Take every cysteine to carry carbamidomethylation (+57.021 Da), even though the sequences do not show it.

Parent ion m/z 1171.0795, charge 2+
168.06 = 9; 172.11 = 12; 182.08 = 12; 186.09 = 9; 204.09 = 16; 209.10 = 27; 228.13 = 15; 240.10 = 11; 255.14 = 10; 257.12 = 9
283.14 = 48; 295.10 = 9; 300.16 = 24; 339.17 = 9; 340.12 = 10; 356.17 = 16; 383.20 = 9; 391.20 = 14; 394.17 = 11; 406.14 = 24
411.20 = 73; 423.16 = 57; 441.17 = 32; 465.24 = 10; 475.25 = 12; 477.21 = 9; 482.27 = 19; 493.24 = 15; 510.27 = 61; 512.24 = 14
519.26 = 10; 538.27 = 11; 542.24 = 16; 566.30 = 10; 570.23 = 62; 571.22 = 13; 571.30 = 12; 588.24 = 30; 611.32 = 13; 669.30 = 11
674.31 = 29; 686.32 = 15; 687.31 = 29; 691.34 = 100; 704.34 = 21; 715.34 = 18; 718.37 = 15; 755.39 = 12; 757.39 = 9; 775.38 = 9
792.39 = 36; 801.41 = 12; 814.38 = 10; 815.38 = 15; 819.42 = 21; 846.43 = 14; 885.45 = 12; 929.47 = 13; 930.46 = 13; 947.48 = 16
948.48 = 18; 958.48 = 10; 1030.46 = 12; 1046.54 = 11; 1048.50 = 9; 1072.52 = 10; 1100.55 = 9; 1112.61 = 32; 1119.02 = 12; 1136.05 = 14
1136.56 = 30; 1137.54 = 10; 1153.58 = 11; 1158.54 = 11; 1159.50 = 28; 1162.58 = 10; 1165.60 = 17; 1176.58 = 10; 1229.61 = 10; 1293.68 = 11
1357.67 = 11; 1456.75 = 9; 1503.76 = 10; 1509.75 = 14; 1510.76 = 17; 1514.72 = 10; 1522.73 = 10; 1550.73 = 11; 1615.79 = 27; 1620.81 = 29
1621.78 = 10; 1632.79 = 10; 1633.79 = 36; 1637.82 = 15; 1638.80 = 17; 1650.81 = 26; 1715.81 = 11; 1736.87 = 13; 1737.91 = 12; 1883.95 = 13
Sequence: QGNGTFVQTDKPLYTPGQQVY 0.99
Mods: none
Formula: C105H157N27O34
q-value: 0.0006
From protein: Alpha-2-macroglobulin-like protein 1 (A2ML1, A8K2U0)
Residues: 118-138
Organism: Homo sapiens
Order not fixed by the main ion series: Q1-G2, N3-T5, T9-D10, P12-Y14, P16-V20
Fragment matches:
182.08,y1
691.34,y6
792.39,y7
1165.60,y10
1293.68,y11
1509.75,y13
755.39,y13++
1637.82,y14
819.42,y14++
1736.87,y15
1883.95,y16
186.09,b2
704.34,b7
1176.58,b11
775.38,b14++
1650.81,b15
391.20,y3-H2O
519.26,y4-H2O
674.31,y6-NH3
1620.81,y14-NH3
340.12,b4-NH3
441.17,b5-NH3
588.24,b6-NH3
686.32,b7-H2O
687.31,b7-NH3
814.38,b8-H2O
815.38,b8-NH3
1030.46,b10-H2O
1158.54,b11-H2O
1632.79,b15-H2O
1633.79,b15-NH3
958.48,b18-NH3++
1162.58,parent-NH3++
283.14,internal PGQ
411.20,internal PGQQ
475.25,internal PLYT
510.27,internal PGQQV
1510.76,y13 M+1

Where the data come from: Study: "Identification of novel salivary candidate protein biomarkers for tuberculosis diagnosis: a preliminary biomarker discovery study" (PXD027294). The sample was sourced from Homo sapiens. Experimental condition: material: saliva. Protein digestion was performed with trypsin. Fragmentation was carried out by HCD, with Q Exactive as the instrument.